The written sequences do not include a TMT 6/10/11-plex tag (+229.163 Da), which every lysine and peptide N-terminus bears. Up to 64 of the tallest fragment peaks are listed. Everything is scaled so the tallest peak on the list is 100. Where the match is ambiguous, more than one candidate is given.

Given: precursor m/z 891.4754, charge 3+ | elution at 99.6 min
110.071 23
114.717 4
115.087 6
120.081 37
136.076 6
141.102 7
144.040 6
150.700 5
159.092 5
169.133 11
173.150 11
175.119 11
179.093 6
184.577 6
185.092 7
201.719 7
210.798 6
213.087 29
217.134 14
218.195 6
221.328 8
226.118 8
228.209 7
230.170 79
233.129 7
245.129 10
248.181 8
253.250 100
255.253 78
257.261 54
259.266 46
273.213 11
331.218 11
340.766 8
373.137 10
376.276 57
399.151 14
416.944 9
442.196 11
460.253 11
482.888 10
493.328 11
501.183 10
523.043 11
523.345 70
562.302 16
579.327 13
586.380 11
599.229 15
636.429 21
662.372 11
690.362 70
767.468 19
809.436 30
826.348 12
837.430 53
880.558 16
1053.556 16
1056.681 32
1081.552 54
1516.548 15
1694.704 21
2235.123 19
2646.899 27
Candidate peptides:
1) TSGSQFPFPDEGAELLMLFK, 0.99
PTMs: only the fixed ones
Formula: C118[13C]8H192N24[15N]2O35S
Calculated mass: 2671.3973 Da
Error: +2.6 ppm
Matched intensity: 45%
Cleavages seen: 10 of 19
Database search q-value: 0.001
Protein match: Long-chain-alcohol oxidase (KIW84_031998, A0A9D4XWW0)
Taxon: Pisum sativum
Residues the ladder does not order: S2-S4, P7-F8, P9-L15
Marked peaks:
120.08	immonium F
230.17	cleaved tag
331.22	b1
373.14	DEGA internal
376.28	y1
399.15	PDEG internal
523.35	y2
562.30	b4
599.23	PDEGAE internal
636.43	y3
662.37	a5
690.36	b5
767.47	y4
809.44	a6
837.43	b6
880.56	y5
1053.56	a8
1081.55	b8

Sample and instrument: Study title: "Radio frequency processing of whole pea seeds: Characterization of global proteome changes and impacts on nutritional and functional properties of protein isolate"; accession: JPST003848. The sample material stems from Lathyrus oleraceus subsp. oleraceus. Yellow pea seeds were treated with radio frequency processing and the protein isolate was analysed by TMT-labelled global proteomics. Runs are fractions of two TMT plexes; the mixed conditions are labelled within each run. Sample conditions: material: seed protein isolate. Digestion enzyme: trypsin. The instrument in this experiment was Q Exactive.